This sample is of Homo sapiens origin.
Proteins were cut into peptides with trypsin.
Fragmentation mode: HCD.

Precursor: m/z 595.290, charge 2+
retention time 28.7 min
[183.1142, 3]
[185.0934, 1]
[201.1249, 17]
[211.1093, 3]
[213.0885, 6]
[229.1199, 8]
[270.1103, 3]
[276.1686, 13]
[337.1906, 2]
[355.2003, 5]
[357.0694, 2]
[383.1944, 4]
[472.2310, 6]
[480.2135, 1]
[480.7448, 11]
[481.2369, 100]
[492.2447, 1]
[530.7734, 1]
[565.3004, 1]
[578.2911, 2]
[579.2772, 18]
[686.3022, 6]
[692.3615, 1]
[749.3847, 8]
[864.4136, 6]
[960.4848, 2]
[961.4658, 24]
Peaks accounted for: y2 276.1686, y4 492.2447, y5 579.2772, y6 692.3615, y7 749.3847, y8 864.4136, y9 961.4658, y9^2+ 481.2369, y10^2+ 530.7734, b2 229.1199, y9-18^2+ 472.2310, b2-18 211.1093, b5-18 480.2135, a2 201.1249, int PD-28 185.0934, int PD 213.0885, int PDG 270.1103, int PDGI 383.1944
Match: EVPDGISTN[Deamidated]TR
Conf.: 0.99
Formula: C48H80N14O21; Monoisotopic mass: 1188.5622 Da; Share of listed intensity explained: 87%; Bonds covered: 8 of 10; Species: Homo sapiens; Measured neutral mass: 1188.565 Da; Order taken from the database: T8-N9, T10-R11